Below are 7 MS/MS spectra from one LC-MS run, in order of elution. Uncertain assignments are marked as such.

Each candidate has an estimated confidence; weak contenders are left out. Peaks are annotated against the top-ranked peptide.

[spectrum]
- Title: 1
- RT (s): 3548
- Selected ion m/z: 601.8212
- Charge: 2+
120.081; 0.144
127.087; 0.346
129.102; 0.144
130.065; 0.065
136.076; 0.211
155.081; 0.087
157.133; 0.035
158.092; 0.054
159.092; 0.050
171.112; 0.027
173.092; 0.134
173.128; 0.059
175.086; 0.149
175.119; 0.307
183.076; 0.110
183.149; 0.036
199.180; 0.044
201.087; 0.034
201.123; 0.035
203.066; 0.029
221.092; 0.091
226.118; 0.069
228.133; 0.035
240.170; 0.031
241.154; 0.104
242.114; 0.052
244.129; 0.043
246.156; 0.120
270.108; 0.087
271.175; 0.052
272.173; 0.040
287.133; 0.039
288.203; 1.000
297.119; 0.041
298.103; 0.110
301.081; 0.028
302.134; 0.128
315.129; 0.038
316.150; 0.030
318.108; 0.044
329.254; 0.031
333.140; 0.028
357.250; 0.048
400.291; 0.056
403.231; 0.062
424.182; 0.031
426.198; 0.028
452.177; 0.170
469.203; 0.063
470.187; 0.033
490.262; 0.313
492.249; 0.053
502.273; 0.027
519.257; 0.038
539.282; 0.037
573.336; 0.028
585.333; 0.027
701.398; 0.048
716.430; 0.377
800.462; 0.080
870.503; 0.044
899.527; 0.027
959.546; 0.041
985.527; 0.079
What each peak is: 175.12 (y1 +R), 288.20 (y2 +L), 403.23 (y3 +D), 490.26 (y4 +S), 716.43 (y6 +IL), 201.09 (b2 +EA), 158.09 (y1-NH3), 271.18 (y2-NH3), 585.33 (y5-H2O), 870.50 (y7-NH3), 985.53 (y8-NH3), 183.08 (b2-H2O), 298.10 (b3-H2O), 469.20 (b4-H2O), 470.19 (b4-NH3), 173.09 (a2), 173.13 (int LS-CO), 201.12 (int LS), 203.07 (int SD), 287.13 (int DK[Carbamyl]), 316.15 (int LSD)
Possible peptides: {"EADK[Carbamyl]ILSDLR": 0.90}
Explained intensity: 49%
Bonds covered: 6 of 9
Species: Salpingoeca rosetta
Measured neutral mass: 1201.628 Da

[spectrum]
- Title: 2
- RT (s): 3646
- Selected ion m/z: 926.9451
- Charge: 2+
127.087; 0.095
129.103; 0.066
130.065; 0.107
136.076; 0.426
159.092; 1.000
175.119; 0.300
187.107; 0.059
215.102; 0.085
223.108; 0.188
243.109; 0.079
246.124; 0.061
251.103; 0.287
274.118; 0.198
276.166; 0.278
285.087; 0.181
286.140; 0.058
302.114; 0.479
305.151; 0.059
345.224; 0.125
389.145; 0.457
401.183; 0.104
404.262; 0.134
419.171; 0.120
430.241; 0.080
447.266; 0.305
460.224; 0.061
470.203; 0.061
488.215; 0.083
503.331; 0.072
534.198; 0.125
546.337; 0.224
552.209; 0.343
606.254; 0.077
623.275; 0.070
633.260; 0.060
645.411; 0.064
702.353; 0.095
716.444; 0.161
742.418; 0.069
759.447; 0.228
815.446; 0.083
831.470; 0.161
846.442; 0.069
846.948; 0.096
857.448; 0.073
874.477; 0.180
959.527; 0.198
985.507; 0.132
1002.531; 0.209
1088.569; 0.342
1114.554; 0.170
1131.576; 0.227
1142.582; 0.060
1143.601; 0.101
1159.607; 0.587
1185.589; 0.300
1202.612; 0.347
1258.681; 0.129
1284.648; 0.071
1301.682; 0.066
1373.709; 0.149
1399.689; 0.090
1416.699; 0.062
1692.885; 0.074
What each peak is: 175.12 (y1 +R), 276.17 (y2 +T), 447.27 (y3 +K[Carbamyl]), 546.34 (y4 +V), 645.41 (y5 +V), 759.45 (y6 +N), 874.48 (y7 +D), 1002.53 (y8 +Q), 1131.58 (y9 +E), 1202.61 (y10 +A), 1301.68 (y11 +V), 1416.70 (y12 +D), 251.10 (b2 +YS), 552.21 (b4 +WD), 430.24 (y3-NH3), 742.42 (y6-NH3), 857.45 (y7-NH3), 985.51 (y8-NH3), 1114.55 (y9-NH3), 1185.59 (y10-NH3), 1284.65 (y11-NH3), 1399.69 (y12-NH3), 419.17 (b3-H2O), 534.20 (b4-H2O), 223.11 (a2), 187.11 (int DV-CO), 215.10 (int DV), 246.12 (int SW-CO), 274.12 (int SW), 286.14 (int DVA), 302.11 (int WD), 389.15 (int SWD), 401.18 (int WDV), 488.22 (int SWDV), 136.08 (imm. Y), 159.09 (imm. W)
Possible peptides: {"YSWDVAEQDNVVK[Carbamyl]TR": 0.90}
Explained intensity: 68%
Bonds covered: 13 of 14
Species: Salpingoeca rosetta
Measured neutral mass: 1851.876 Da

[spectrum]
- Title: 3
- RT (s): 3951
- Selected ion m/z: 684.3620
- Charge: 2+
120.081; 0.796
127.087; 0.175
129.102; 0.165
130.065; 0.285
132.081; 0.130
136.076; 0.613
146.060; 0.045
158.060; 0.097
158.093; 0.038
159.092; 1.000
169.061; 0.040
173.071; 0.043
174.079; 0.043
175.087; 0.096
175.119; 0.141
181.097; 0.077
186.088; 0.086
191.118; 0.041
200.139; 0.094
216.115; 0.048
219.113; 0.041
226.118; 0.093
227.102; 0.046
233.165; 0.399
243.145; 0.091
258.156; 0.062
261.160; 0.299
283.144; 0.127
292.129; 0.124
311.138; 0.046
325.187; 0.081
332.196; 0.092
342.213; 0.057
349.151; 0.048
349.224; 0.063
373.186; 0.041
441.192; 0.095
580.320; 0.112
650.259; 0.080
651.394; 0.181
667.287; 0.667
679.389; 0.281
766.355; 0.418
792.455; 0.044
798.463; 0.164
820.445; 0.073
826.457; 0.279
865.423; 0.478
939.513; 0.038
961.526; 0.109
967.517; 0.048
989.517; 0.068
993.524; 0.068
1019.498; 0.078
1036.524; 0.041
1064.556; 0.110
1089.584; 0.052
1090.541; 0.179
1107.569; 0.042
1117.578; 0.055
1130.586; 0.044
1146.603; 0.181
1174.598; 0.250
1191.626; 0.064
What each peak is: 175.12 (y1 +R), 441.19 (y3 +YC), 667.29 (y5 +PE), 766.36 (y6 +V), 865.42 (y7 +V), 1036.52 (y8 +K[+43.0058]), 1107.57 (y9 +A), 261.16 (b2 +LF), 332.20 (b3 +A), 158.09 (y1-NH3), 650.26 (y5-NH3), 1019.50 (y8-NH3), 1090.54 (y9-NH3), 342.21 (b6-H2O²⁺), 233.17 (a2), 191.12 (int FA-CO), 219.11 (int FA), 227.10 (int PE), 243.15 (int AK[+43.0058]), 120.08 (imm. F), 136.08 (imm. Y)
Possible peptides: {"LFAK[+43.0058]VVPEYCR": 0.40, "something else": 0.60}
Measured neutral mass: 1366.709 Da

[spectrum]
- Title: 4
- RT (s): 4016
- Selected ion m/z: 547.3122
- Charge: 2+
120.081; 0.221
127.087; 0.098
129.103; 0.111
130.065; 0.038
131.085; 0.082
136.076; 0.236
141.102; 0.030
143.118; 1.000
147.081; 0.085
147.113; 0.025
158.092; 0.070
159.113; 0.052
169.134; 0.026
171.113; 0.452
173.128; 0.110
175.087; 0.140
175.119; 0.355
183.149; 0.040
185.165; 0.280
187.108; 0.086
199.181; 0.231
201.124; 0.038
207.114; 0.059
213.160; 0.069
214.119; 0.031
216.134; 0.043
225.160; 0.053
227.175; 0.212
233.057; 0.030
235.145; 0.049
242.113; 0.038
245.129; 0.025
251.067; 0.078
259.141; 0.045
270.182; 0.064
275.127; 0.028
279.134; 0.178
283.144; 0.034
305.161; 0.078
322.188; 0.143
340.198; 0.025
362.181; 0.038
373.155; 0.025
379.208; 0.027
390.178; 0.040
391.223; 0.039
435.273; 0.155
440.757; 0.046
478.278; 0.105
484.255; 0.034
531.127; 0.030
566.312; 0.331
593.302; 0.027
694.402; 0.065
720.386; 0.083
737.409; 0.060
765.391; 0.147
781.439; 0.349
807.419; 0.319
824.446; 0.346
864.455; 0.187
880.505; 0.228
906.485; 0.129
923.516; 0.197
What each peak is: 175.12 (y1 +R), 322.19 (y2 +F), 435.27 (y3 +I), 566.31 (y4 +M), 737.41 (y5 +K[Carbamyl]), 824.45 (y6 +S), 923.52 (y7 +V), 171.11 (b2 +GI), 270.18 (b3 +V), 158.09 (y1-NH3), 305.16 (y2-NH3), 720.39 (y5-NH3), 807.42 (y6-NH3), 906.49 (y7-NH3), 143.12 (a2), 159.11 (int VS-CO), 185.17 (int IV-CO), 187.11 (int VS), 213.16 (int IV), 259.14 (int SK[Carbamyl]), 390.18 (int SK[Carbamyl]M), 120.08 (imm. F)
Possible peptides: {"GIVSK[Carbamyl]MIFR": 0.90}
Explained intensity: 57%
Bonds covered: 7 of 8
Species: Salpingoeca rosetta
Measured neutral mass: 1092.610 Da

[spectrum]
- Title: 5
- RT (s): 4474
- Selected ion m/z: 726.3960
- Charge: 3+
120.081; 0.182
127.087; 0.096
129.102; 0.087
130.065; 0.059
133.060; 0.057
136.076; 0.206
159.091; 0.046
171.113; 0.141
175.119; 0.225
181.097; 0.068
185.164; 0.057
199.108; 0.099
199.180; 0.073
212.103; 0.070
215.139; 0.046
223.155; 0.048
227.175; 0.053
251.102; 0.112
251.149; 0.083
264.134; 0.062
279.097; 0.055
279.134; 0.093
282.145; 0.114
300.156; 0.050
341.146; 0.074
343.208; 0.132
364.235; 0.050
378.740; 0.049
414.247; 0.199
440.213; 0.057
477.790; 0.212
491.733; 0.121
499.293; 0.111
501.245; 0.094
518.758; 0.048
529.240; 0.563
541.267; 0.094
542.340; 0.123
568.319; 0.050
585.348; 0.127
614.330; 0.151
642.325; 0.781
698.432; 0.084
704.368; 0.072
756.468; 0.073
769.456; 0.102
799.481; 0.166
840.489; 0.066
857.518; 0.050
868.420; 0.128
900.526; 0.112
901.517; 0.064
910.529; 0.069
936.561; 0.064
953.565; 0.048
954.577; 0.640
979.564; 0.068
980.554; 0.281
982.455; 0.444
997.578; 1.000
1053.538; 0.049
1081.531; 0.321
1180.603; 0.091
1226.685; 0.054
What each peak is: 175.12 (y1 +R), 343.21 (y3 +PA), 414.25 (y4 +A), 585.35 (y5 +K[Carbamyl]), 698.43 (y6 +L), 799.48 (y7 +T), 900.53 (y8 +T), 997.58 (y9 +P), 499.29 (y9²⁺), 279.10 (b2 +DY), 529.24 (b4 +LH), 642.33 (b5 +L), 868.42 (b7 +PE), 982.46 (b8 +N), 491.73 (b8²⁺), 1081.53 (b9 +V), 541.27 (b9²⁺), 1180.60 (b10 +V), 568.32 (y5-NH3), 979.56 (y9-H2O), 980.55 (y9-NH3), 251.10 (a2), 501.25 (a4), 614.33 (a5), 1053.54 (a9), 171.11 (int PT-CO), 181.10 (int PT-H2O), 199.11 (int PT), 215.14 (int TL), 223.16 (int LH-CO), 251.15 (int LH), 282.15 (int PTT-H2O), 300.16 (int PTT), 341.15 (int PEN), 364.24 (int LHL), 440.21 (int PENV), 136.08 (imm. Y)
Possible peptides: {"DYLHLPENVVPTTLK[Carbamyl]APAR": 0.90}
Explained intensity: 71%
Bonds covered: 14 of 18
Species: Salpingoeca rosetta
Measured neutral mass: 2176.166 Da

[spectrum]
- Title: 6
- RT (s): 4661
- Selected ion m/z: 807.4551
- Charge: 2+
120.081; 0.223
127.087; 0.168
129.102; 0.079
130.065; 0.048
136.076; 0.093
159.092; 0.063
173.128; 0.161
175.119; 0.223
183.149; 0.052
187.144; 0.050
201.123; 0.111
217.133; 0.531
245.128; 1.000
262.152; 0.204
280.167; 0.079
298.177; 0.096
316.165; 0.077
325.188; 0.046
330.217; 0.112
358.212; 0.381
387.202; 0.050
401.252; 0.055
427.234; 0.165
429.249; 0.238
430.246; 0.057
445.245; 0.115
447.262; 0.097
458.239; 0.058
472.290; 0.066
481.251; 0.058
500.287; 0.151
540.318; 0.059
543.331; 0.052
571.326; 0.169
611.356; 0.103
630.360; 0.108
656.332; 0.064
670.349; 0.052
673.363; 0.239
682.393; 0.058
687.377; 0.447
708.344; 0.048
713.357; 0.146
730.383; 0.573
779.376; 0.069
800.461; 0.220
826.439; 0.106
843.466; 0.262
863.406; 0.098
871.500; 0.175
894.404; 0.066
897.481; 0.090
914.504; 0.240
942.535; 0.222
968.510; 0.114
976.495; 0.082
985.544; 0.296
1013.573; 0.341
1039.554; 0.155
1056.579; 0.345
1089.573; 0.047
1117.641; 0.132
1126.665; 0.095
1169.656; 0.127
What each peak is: 175.12 (y1 +R), 673.36 (y5), 730.38 (y6 +G), 843.47 (y7 +L), 914.50 (y8 +A), 985.54 (y9 +A), 1056.58 (y10 +A), 1169.66 (y11 +I), 201.12 (b2 +SL), 298.18 (b3 +P), 445.25 (b4 +F), 656.33 (y5-NH3), 713.36 (y6-NH3), 826.44 (y7-NH3), 897.48 (y8-NH3), 968.51 (y9-NH3), 1039.55 (y10-NH3), 280.17 (b3-H2O), 427.23 (b4-H2O), 540.32 (b5-H2O), 611.36 (b6-H2O), 682.39 (b7-H2O), 173.13 (a2), 217.13 (int PF-CO), 245.13 (int PF), 358.21 (int LPF), 429.25 (int PFIA), 500.29 (int PFIAA), 571.33 (int PFIAAA), 120.08 (imm. F)
Possible peptides: {"SLPFIAAALGPEK[Carbamyl]TR": 0.85, "something else": 0.15}
Explained intensity: 64%
Bonds covered: 10 of 14
Species: Salpingoeca rosetta
Measured neutral mass: 1612.896 Da

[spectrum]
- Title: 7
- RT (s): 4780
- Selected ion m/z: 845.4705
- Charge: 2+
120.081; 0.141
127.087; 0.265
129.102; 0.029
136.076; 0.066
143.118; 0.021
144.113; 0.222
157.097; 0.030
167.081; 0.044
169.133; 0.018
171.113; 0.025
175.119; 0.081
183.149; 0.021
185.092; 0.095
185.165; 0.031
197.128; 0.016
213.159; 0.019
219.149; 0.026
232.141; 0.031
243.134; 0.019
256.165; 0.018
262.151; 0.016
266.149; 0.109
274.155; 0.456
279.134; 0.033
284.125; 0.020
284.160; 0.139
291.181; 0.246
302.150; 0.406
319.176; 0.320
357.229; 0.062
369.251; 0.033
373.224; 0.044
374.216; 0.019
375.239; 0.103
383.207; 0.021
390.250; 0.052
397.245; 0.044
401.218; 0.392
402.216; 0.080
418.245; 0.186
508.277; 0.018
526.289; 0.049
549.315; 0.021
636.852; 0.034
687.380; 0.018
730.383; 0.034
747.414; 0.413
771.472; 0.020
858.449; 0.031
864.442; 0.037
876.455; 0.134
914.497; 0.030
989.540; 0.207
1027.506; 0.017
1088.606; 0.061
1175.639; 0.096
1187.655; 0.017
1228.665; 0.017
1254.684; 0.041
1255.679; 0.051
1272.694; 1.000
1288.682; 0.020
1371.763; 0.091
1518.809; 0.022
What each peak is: 175.12 (y1 +R), 232.14 (y2 +G), 549.32 (y5 +FGL), 747.41 (y7 +PT), 876.46 (y8 +E), 989.54 (y9 +I), 1088.61 (y10 +V), 1175.64 (y11 +S), 1272.69 (y12 +P), 636.85 (y12²⁺), 1371.76 (y13 +V), 319.18 (b2 +K[Carbamyl]F), 418.25 (b3 +V), 1288.68 (b11), 730.38 (y7-NH3), 858.45 (y8-H2O), 1254.68 (y12-H2O), 302.15 (b2-NH3), 401.22 (b3-NH3), 144.11 (a1), 291.18 (a2), 390.25 (a3), 143.12 (int GL-CO), 157.10 (int PS-CO), 167.08 (int PS-H2O), 169.13 (int VP-CO), 171.11 (int GL), 185.09 (int PS), 185.17 (int VI-CO), 197.13 (int VP), 213.16 (int VI), 243.13 (int IE), 266.15 (int VPS-H2O), 284.16 (int VPS), 397.25 (int PSVI), 526.29 (int PSVIE), 120.08 (imm. F), 1255.68 (y12-H2O isotope)
Possible peptides: {"K[Carbamyl]FVPSVIEPTFGLGR": 0.90}
Explained intensity: 77%
Bonds covered: 11 of 14
Species: Salpingoeca rosetta
Measured neutral mass: 1688.926 Da

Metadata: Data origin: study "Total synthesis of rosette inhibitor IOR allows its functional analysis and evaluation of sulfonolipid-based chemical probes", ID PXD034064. Cleaved with trypsin.